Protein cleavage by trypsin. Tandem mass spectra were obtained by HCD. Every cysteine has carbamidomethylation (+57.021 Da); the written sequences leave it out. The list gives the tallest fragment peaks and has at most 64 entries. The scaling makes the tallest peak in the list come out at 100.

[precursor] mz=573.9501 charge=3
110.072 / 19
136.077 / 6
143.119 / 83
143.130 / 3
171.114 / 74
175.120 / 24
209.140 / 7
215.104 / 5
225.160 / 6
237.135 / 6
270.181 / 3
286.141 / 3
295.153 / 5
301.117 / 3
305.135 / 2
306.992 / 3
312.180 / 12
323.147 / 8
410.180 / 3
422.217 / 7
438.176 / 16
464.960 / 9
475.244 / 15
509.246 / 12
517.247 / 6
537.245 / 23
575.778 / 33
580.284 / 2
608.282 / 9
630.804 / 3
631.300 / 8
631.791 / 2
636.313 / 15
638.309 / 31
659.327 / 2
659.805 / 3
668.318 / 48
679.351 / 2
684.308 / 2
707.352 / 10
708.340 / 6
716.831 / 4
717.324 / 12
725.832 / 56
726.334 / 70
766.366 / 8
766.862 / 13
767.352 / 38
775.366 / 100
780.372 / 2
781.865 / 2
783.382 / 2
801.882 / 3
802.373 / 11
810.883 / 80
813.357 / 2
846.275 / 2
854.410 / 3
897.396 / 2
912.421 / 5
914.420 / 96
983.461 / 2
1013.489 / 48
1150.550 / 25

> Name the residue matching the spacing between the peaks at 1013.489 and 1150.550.
The spacing of 137.061 matches histidine (H), whose residue mass is 137.059.

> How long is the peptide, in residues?
It has 14 residues.

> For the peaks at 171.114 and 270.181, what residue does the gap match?
With a residue mass of 99.068, valine (V) matches the gap of 99.067.

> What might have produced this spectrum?
VAVDGQHVFEYYHR
Posterior probability: 0.99

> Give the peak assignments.
H immonium at 110.072, Y immonium at 136.077, a2 at 143.119, b2 at 171.114, y1 at 175.120, internal-HV-CO at 209.140, internal-VD at 215.104, internal-HV at 237.135, b3 at 270.181, internal-AVD at 286.141, y2-NH3 at 295.153, internal-DGQ at 301.117, y2 at 312.180, internal-GQH at 323.147, internal-GQHV at 422.217, internal-DGQH at 438.176, y3 at 475.244, y12+++ at 517.247, y8++ at 575.778, y9-H2O++ at 630.804, y9-NH3++ at 631.300, y4 at 638.309, y10-NH3++ at 659.805, y10++ at 668.318, a7 at 679.351, b7 at 707.352, y11-H2O++ at 716.831, y11-NH3++ at 717.324, y11++ at 725.832, y11++ iso1 at 726.334, y12-H2O++ at 766.366, y12-H2O++ iso1 at 766.862, y5 at 767.352, y12++ at 775.366, y13-H2O++ at 801.882, y13-NH3++ at 802.373, y13++ at 810.883, y6-NH3 at 897.396, y6 at 914.420, y7 at 1013.489, y8 at 1150.550